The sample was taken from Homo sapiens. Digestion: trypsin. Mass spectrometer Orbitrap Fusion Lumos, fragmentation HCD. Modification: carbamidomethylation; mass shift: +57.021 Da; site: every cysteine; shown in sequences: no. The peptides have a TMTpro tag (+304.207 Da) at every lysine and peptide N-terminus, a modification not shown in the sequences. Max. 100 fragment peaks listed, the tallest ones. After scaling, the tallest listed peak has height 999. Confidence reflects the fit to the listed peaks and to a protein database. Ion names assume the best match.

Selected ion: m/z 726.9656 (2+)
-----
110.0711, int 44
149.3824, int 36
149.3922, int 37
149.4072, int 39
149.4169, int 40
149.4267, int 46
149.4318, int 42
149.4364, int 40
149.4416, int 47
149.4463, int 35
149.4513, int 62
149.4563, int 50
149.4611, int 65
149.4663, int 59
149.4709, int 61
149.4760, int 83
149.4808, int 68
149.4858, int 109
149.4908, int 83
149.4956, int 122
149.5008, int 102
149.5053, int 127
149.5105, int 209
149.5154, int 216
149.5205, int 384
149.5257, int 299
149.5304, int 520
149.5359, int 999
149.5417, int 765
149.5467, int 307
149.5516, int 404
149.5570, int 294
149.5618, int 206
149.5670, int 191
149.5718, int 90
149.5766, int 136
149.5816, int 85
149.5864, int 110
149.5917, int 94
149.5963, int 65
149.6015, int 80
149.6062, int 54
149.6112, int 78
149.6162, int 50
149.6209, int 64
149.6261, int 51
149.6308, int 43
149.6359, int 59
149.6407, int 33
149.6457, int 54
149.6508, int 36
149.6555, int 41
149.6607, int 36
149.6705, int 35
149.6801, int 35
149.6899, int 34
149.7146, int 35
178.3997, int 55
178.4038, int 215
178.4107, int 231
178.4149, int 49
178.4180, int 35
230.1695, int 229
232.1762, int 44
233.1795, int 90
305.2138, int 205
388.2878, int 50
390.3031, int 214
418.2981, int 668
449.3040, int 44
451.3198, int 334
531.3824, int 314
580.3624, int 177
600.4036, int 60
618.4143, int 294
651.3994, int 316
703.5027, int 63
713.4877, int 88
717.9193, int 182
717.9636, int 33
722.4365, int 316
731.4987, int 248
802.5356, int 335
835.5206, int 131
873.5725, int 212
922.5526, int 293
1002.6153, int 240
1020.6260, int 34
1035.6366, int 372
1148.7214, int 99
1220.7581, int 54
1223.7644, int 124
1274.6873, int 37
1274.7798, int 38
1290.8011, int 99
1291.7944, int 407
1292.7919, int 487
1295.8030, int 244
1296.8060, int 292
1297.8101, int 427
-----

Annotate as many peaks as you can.
305.2138: cleaved tag
390.3031: a1
418.2981: b1
451.3198: y1
531.3824: b2
580.3624: y2
600.4036: b3-H2O
618.4143: b3
651.3994: y3
703.5027: a4
713.4877: b4-H2O
717.9636: precursor-H2O^2
722.4365: y4
731.4987: b4
802.5356: b5
835.5206: y5
873.5725: b6
922.5526: y6
1002.6153: b7
1035.6366: y7

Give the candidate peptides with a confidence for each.
ILSLAAEK
Conf.: 99%